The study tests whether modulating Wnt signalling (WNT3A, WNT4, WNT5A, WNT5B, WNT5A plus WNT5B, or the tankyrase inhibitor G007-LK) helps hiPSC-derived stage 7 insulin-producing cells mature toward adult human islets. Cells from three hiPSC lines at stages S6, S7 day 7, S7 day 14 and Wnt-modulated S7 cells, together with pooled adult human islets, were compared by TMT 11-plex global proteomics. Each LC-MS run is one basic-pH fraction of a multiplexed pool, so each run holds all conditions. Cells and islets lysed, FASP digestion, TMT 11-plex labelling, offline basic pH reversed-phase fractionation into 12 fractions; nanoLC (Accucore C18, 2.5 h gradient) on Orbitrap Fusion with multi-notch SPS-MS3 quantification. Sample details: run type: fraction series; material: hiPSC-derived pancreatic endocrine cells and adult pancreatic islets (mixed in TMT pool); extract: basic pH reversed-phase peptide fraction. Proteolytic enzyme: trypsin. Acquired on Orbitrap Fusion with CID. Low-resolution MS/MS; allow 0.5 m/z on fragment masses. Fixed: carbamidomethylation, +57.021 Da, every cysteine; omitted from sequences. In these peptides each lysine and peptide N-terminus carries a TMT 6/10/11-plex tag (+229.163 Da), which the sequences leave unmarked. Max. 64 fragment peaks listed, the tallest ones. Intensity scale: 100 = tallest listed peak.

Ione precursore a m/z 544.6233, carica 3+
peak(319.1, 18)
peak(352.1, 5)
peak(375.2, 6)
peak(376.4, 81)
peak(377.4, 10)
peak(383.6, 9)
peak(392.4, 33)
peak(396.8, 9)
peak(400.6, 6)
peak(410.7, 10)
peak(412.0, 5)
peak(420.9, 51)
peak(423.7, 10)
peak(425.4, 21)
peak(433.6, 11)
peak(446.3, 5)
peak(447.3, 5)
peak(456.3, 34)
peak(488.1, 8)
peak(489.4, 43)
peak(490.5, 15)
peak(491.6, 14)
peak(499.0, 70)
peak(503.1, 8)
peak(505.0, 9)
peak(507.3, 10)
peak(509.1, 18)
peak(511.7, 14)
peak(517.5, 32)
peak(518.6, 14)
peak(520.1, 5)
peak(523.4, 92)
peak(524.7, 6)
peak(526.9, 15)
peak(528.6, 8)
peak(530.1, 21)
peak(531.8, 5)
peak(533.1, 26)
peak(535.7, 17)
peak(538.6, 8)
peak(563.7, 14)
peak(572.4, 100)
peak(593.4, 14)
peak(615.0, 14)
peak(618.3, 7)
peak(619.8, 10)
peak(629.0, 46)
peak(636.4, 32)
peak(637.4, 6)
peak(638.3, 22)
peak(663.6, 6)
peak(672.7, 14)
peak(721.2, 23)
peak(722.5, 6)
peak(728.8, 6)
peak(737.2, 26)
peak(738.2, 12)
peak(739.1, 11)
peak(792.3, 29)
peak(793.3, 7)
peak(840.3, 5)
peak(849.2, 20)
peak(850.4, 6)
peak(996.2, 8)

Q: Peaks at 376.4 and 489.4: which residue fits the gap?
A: A gap of 113.0 fits leucine or isoleucine (L/I), residue mass 113.1.

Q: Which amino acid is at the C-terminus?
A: K, that is, lysine.

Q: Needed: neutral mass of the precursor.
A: It is 1630.848 Da, since (m/z − 1.00728) × 3 gives that value.

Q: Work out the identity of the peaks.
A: 376.4 (y1+); 489.4 (y2+); 636.4 (y3+); 392.4 (y4++); 840.3 (y5+); 420.9 (y5++); 456.3 (y6++); 520.1 (y7++); 593.4 (b3+); 721.2 (b4+); 792.3 (b5+); 396.8 (b5++); 849.2 (b6+); 425.4 (b6++); 499.0 (b7++); 572.4 (b8++); 629.0 (b9++); 618.3 (y3-H2O+); 446.3 (b2-H2O+); 619.8 (b9-H2O++); 538.6 (p-H2O+++); 377.4 (y1+ isotope); 490.5 (y2+ isotope); 637.4 (y3+ isotope); 793.3 (b5+ isotope); 850.4 (b6+ isotope)

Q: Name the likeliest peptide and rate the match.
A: AYEQAGM(ox)M(ox)LK [0.99]

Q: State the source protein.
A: Gamma-soluble NSF attachment protein (NAPG, Q99747), residues 77 to 86.

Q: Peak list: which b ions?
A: b3, b4, b5, b6, b7, b8 and b9.

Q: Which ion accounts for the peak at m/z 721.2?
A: The m/z 721.2 peak is b4+, meaning the first 4 residues (AYEQ), charge 1+.

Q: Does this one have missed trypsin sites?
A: No missed sites.